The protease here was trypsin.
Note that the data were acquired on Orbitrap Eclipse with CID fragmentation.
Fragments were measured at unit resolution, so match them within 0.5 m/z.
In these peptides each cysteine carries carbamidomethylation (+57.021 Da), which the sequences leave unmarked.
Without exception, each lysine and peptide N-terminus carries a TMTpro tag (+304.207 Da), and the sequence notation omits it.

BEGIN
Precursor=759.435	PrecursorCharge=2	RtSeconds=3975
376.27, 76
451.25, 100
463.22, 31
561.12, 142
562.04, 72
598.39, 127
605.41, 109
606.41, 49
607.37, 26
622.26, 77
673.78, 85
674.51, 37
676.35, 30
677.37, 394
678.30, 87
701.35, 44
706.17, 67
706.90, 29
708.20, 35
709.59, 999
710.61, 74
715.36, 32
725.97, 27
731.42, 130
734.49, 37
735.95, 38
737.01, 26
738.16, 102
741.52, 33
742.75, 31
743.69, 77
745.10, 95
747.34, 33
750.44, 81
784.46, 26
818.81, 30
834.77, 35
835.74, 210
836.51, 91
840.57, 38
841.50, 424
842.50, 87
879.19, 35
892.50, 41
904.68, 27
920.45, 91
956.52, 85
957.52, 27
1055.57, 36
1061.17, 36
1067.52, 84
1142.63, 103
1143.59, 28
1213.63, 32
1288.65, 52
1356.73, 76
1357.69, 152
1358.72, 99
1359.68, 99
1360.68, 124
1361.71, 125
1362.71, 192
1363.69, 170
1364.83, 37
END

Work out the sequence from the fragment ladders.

Precursor record: m/z 759.435 | charge 2+ | neutral mass 1516.855 Da.

y series | from C-terminus | start H2O + H+ (19.018):
y1 451.25: +432.23 = K(+304.21)
y2 598.39: +147.14 = F
y3 784.46: +186.07 = W
y4 841.50: +57.04 = G
y5 956.52: +115.02 = D
y6 1055.57: +99.05 = V
y7 1142.63: +87.06 = S
Beyond the last y ion, up to the whole peptide (MH+): 375.23 = A with the terminal +304.21

b ladder, starting at 1.007 for a proton, read from the N-terminus:
b1 376.27: +375.26 = A with the terminal +304.21
b2 463.22: +86.95 = S
b4 677.37: +214.15 = perhaps D + V, or L/I + T (order unknown)
b5 734.49: +57.12 = G
b6 920.45: +185.96 = W
b7 1067.52: +147.07 = F
From the final b ion to the full peptide (MH+, water subtracted): 432.33 = K(+304.21)

The matched peptide reads ASVDGWFK and has a calculated mass of 1516.854 Da.

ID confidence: very high
What each peak is: 376.27 b1 | 451.25 y1 | 463.22 b2 | 598.39 y2 | 677.37 b4 | 678.30 b4 isotope | 734.49 b5 | 750.44 p-H2O++ | 784.46 y3 | 841.50 y4 | 842.50 y4 isotope | 892.50 a6 | 920.45 b6 | 956.52 y5 | 957.52 y5 isotope | 1055.57 y6 | 1067.52 b7 | 1142.63 y7 | 1143.59 y7 isotope